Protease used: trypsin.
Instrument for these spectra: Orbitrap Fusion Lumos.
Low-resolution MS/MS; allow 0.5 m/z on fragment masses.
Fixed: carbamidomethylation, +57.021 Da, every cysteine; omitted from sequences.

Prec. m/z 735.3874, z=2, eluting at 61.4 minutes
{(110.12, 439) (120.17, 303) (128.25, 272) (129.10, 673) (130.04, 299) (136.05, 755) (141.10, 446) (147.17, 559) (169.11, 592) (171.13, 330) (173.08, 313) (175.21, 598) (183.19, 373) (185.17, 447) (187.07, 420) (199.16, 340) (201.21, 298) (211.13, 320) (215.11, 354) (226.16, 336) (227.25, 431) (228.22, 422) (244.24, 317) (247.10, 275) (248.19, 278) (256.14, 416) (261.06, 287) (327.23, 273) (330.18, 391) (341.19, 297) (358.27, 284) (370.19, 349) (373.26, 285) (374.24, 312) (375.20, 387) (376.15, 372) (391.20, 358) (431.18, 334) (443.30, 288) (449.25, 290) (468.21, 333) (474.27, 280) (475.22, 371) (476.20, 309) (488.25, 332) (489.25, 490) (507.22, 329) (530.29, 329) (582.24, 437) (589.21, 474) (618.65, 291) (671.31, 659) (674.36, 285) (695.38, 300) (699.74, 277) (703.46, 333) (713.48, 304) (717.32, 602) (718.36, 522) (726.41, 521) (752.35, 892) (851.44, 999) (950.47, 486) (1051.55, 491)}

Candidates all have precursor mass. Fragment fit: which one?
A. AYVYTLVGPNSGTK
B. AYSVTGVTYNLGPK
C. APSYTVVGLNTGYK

Option: C; peptide: APSYTVVGLNTGYK. Ion types: b and y; matched: 5 for A, 5 for B and 13 for C.

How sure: high
Peak labels: 129.10 = y1-H2O, 136.05 = immonium Y, 141.10 = a2, 147.17 = y1, 169.11 = b2, 256.14 = b3, 468.21 = y4, 582.24 = y5, 695.38 = y6, 699.74 = y13(2+), 726.41 = precursor-H2O(2+), 752.35 = y7, 851.44 = y8, 950.47 = y9, 1051.55 = y10